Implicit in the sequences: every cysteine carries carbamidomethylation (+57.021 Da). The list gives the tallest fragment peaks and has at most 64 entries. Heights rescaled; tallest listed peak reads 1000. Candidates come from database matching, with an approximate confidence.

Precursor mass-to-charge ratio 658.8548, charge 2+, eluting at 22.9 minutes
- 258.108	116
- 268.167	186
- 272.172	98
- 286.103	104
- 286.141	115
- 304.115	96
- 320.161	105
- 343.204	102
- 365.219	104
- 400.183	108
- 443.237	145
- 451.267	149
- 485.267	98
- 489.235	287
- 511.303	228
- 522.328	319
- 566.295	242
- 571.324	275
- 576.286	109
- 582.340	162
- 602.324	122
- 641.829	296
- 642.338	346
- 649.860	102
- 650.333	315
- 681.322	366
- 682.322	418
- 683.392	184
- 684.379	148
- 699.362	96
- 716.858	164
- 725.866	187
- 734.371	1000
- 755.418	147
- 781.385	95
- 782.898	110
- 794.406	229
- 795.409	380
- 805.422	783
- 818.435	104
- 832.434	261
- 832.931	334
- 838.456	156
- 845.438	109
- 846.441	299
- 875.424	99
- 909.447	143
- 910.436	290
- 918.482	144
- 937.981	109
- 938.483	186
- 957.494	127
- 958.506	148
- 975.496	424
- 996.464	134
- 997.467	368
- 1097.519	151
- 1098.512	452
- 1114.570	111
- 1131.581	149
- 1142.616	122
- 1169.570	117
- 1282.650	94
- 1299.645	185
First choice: VGELYAQLPGGGR
Chance of being right: 90%
Chemical formula: C58H93N17O18
Theoretical neutral mass: 1315.6884 Da
Precursor error: +5.0 ppm
Explained intensity: 5%
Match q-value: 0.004
Protein's organism: Myxococcus xanthus
Measured neutral mass: 1315.695 Da
Peaks accounted for: 443.237 [y5] | 684.379 [y7] | 755.418 [y8] | 918.482 [y9] | 286.141 [b3]

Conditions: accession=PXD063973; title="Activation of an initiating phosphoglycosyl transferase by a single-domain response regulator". organism=Myxococcus xanthus DK 1622. Conditions of this sample: strain: DK1622 background; material: cells. The proteins were cleaved with trypsin. Mass spectrometer: Orbitrap Exploris 480. Fragmentation method: HCD.